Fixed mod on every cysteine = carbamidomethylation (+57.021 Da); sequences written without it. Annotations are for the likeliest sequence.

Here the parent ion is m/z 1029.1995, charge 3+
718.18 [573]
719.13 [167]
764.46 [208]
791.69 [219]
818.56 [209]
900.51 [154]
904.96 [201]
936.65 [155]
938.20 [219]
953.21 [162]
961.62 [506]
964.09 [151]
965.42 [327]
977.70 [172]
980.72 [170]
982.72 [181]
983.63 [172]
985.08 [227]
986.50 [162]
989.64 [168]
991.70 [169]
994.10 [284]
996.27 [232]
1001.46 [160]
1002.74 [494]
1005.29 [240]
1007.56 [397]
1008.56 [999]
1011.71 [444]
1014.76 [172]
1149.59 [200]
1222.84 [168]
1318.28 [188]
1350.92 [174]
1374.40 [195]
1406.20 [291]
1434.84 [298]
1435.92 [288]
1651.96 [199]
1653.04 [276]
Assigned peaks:
- 718.18: y_15^2
- 791.69: y_16^2
- 900.51: b_26^3
- 938.20: b_27^3
- 953.21: y_27^3
- 961.62: b_28^3
- 965.42: y_9
- 980.72: b_29^3
- 1222.84: b_24-18^2
- 1406.20: b_27^2
- 1434.84: y_15
- 1435.92: y_15 13C
- 1651.96: b_15
Candidate: GGDEDLYK[+14.0157]KLNSAVFP[+15.9949]GGQGGPLMHVIAGK
Est. probability: 10%
Close rivals: GGDE[+14.0157]DLYKKLNSAVFPGGQGGPLM[+15.9949]HVIAGK - 10%; GGD[+14.0157]EDLYKKLNSAVFPGGQGGPLM[+15.9949]HVIAGK - 5%; GGDED[+14.0157]LYKKLNSAVFPGGQGGPLM[+15.9949]HVIAGK - 5%; another sequence or form - 70%
Precursor neutral mass: 3084.577 Da

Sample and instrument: Digestion was done with trypsin. Peptides were fragmented with CID and the spectra were recorded on LTQ Orbitrap Elite. Fragment masses are of low resolution, good to about 0.5 m/z.